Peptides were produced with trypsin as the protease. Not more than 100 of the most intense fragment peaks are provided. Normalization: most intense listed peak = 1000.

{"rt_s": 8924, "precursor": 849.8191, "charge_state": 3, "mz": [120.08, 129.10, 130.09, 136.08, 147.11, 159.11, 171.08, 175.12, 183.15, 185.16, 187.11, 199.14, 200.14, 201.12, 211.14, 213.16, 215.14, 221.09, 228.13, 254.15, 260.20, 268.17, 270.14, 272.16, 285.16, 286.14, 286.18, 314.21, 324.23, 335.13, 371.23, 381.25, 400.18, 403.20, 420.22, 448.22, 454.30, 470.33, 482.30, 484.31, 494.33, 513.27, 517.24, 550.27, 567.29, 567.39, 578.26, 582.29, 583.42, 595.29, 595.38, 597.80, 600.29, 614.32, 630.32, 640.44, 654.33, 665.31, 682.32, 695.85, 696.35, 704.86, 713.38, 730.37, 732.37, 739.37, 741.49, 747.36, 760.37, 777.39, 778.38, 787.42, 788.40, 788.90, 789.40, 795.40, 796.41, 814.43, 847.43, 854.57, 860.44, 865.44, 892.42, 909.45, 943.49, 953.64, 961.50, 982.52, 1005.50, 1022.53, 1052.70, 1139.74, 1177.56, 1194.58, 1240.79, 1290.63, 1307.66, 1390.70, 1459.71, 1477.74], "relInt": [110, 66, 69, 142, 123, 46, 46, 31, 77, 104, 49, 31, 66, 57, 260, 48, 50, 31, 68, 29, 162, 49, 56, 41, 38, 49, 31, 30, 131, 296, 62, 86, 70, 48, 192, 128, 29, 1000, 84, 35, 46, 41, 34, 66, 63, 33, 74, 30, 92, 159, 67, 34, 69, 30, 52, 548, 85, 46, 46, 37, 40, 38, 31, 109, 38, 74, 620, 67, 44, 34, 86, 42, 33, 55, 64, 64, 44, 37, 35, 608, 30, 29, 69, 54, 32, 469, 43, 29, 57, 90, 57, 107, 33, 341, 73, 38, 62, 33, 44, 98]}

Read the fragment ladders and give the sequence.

A precursor at m/z 849.8191 with charge 3+ means a neutral mass of 2546.435 Da.

With water plus a proton (19.018) as the starting point, the y ladder from the C-terminus reads:
y1 147.11: +128.09 = K
y2 260.20: +113.09 = L/I
y4 470.33: +210.13 = a gap, perhaps L/I + P
y5 583.42: +113.09 = L/I
y6 640.44: +57.02 = G
y7 741.49: +101.05 = T
y8 854.57: +113.08 = L/I
y9 953.64: +99.07 = V
y10 1052.70: +99.06 = V
y11 1139.74: +87.04 = S
y12 1240.79: +101.05 = T
From the last y ion up to MH+: 1306.65 = a gap, not read here

b ladder from the N-terminus, baseline proton = 1.007:
b2 221.09: +220.08 = a gap, perhaps G + Y
b3 335.13: +114.04 = N
b4 448.22: +113.09 = L/I
b5 595.29: +147.07 = F
b6 682.32: +87.03 = S
b7 795.40: +113.08 = L/I
b8 909.45: +114.05 = N
b9 1022.53: +113.08 = L/I
b11 1194.58: +172.05 = a gap, perhaps D + G
b12 1307.66: +113.08 = L/I

Reading, N- to C-terminus: [220.08]NLFSLNL[172.05]LTSVVLTGL[210.13]LK (unresolved stretches are given as masses). I and L are not distinguished.

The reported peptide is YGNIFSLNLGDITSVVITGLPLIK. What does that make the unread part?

220.08 Da is YG, whose residues add up to 220.085.
172.05 Da is GD, whose residues add up to 172.048.
210.13 Da is PL, whose residues add up to 210.137.
Total: 2546.436 Da calculated, 2546.435 Da from the precursor.

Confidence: almost certain, 99%
Labelled peaks:
mz,ion
470.33,y4
741.49,y7
854.57,y8
640.44,y6
953.64,y9
1194.58,b11
335.13,b3
211.14,internal-LP
420.22,a4
260.20,y2
595.29,b5
136.08,imm. Y
324.23,internal-LPL
448.22,b4
147.11,y1
120.08,imm. F
1139.74,y11
185.16,internal-VI-28
1477.74,b14-18
583.42,y5
1022.53,b9
778.38,b7-17
381.25,internal-GLPL
183.15,internal-LP-28
578.26,b5-17
1240.79,y12
400.18,internal-NLGD
892.42,b8-17
130.09,y1-17
228.13,internal-NI
200.14,internal-NI-28
129.10,y1-18
795.40,b7
567.29,a5
371.23,internal-VITG
1307.66,b12
201.12,internal-SL
1052.70,y10
1005.50,b9-17
909.45,b8
215.14,internal-IT
187.11,internal-SV
286.14,internal-LGD
268.17,internal-GLP
213.16,internal-VI
159.11,internal-SV-28
682.32,b6
1290.63,b12-17
285.16,internal-GNI
777.39,b7-18
1390.70,b13-18
1177.56,b11-17
221.09,b2
286.18,internal-SVV
199.14,internal-VV
314.21,internal-VIT